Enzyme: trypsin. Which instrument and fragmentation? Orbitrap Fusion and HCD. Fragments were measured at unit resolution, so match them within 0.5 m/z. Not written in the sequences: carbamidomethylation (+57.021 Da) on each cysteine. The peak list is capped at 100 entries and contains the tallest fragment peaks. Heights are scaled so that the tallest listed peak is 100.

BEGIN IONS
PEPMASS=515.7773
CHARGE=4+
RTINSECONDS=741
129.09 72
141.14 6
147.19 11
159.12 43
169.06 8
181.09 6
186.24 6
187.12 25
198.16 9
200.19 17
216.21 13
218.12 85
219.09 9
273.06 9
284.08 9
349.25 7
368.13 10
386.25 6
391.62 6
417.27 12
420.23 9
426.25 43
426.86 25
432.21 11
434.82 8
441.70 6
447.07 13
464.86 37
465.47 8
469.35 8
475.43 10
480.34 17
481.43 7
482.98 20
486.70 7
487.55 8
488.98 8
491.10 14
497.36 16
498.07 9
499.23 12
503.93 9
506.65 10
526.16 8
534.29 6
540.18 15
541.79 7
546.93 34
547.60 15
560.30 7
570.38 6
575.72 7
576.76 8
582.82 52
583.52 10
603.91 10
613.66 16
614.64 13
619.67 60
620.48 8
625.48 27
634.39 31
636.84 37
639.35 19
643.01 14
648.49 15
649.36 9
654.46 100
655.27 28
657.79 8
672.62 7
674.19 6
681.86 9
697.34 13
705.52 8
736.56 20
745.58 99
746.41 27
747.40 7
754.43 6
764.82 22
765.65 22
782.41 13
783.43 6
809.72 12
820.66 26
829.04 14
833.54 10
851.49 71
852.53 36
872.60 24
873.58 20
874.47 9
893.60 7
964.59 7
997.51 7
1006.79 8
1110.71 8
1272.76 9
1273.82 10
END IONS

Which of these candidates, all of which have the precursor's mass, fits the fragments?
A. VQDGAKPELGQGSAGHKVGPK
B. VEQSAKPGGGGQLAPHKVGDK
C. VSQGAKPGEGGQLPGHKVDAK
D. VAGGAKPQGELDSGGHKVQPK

Option C, VSQGAKPGEGGQLPGHKVDAK.

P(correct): 0.99
Peak annotations: y15^2 = 745.58, y2 = 218.12, y1-H2O = 129.09, y8 = 851.49, y18^3 = 582.82, y8^2 or b5-NH3 = 426.25, a2 = 159.12, y8 M+1 = 852.53, y10^2 = 546.93, y19^3 = 625.48, b2 = 187.12, y9^2 = 482.98, y15-H2O^2 or y7-H2O = 736.56, y2-H2O = 200.19, y6 = 697.34, y16^2 = 809.72, y1 = 147.19, y4 = 432.21, y8-H2O = 833.54, y12^2 = 603.91, b2-H2O = 169.06, b10-H2O = 893.60, y9 = 964.59, y6^2 = 349.25, y5 = 560.30, y11^2 = 575.72, y7 = 754.43